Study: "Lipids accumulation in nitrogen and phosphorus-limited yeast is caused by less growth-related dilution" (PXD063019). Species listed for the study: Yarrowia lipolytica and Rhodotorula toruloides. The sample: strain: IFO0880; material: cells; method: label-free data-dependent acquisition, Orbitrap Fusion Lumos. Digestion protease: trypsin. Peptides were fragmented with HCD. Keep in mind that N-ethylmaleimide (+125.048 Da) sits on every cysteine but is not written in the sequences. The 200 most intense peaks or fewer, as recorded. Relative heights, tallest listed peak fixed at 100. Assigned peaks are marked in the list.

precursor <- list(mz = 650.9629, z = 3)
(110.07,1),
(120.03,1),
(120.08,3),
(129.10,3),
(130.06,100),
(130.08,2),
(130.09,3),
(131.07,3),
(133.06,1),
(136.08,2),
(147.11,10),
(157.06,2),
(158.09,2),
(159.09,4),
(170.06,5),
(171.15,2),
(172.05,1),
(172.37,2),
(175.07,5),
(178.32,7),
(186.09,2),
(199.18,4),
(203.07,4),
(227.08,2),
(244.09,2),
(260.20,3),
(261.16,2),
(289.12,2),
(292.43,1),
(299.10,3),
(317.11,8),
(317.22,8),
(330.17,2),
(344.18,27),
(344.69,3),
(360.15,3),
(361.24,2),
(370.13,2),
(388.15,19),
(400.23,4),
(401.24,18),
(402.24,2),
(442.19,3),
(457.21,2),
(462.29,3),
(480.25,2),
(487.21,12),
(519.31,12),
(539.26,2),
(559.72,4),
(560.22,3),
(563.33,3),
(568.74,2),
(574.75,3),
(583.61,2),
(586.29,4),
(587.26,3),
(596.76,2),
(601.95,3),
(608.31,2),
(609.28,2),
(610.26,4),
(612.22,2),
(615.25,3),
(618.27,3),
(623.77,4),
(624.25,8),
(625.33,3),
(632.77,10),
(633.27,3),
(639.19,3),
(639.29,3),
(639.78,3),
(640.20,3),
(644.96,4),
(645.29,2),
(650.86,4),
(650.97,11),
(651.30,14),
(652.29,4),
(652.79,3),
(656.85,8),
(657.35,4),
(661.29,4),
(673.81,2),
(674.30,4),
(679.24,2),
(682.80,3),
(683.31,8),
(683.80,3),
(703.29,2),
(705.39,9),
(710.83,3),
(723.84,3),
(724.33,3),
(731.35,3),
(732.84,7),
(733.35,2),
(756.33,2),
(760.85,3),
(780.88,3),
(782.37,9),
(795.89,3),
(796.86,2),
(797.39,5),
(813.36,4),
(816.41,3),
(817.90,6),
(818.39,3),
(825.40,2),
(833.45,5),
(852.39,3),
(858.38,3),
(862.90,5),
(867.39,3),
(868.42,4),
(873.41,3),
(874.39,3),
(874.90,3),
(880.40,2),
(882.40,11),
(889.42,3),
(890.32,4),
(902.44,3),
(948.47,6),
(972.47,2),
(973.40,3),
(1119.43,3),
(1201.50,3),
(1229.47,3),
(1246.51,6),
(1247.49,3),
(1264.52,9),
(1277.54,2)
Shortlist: no confident match